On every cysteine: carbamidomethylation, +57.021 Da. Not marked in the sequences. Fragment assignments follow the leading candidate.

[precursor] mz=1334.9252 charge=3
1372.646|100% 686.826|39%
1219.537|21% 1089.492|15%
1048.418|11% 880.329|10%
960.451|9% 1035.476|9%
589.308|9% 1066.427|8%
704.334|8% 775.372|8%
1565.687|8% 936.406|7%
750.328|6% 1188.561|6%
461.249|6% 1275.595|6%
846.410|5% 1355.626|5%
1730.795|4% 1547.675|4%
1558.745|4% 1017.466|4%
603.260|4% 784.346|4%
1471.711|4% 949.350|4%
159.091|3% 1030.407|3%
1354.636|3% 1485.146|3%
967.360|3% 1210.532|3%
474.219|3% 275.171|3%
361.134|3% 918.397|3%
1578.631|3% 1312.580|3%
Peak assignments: 275.171 (y2 +QK) | 461.249 (y3 +W) | 589.308 (y4 +Q) | 704.334 (y5 +D) | 775.372 (y6 +A) | 846.410 (y7 +A) | 960.451 (y8 +N) | 1089.492 (y9 +E) | 1188.561 (y10 +V) | 1275.595 (y11 +S) | 1372.646 (y12 +P) | 686.826 (y12(2+)) | 1471.711 (y13 +V) | 1558.745 (y14 +S) | 1730.795 (y16 +GD) | 1219.537 (y23(2+)) | 1312.580 (y24(2+) +W) | 361.134 (b4) | 474.219 (b5 +I) | 603.260 (b6 +E) | 750.328 (b7 +F) | 936.406 (b8 +W) | 1035.476 (b9 +V) | 1565.687 (b14) | 1354.636 (y12-H2O) | 1355.626 (y12-NH3) | 1210.532 (y23-H2O(2+)) | 918.397 (b8-H2O) | 1017.466 (b9-H2O) | 1547.675 (b14-H2O) | 159.091 (W immonium)
Assignment: GSTDIEFWVGETGWPTDGSSYGDSVPSVENAADQWQK
Certainty: 99%
Chemical formula: C176H248N44O64; Calculated monoisotopic mass: 4001.7504 Da; Error: +0.8 ppm; Share of listed intensity explained: 87%; Backbone bonds with an ion: 22 of 36; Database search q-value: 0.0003; Protein: Glucan 1,3-beta-glucosidase BGL2 (BGL2, Q5AMT2); Position in protein: 218-254; Organism: Candida albicans; Residues whose order the peaks leave open: G1-D4, G10-G13, P15-Y21, G22-D23, Q36-K37

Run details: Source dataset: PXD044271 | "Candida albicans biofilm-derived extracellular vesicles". Material from Candida albicans was analysed. Biofilm EVs (20 µg protein) lysed in SDS with sonication, TCA precipitated, SP3 bead cleanup, DTT/IAA, Trypsin/Lys-C digestion; nanoLC (PepMap C18) coupled to Q Exactive, data-dependent MS/MS, Mascot search against Swiss-Prot Fungi. Recorded for this sample: strain: SC5314; material: biofilm-derived extracellular vesicles; medium: RPMI 1640 with HEPES; time: 48 h biofilm growth. Proteins were cut into peptides with trypsin. Acquired on Q Exactive HF.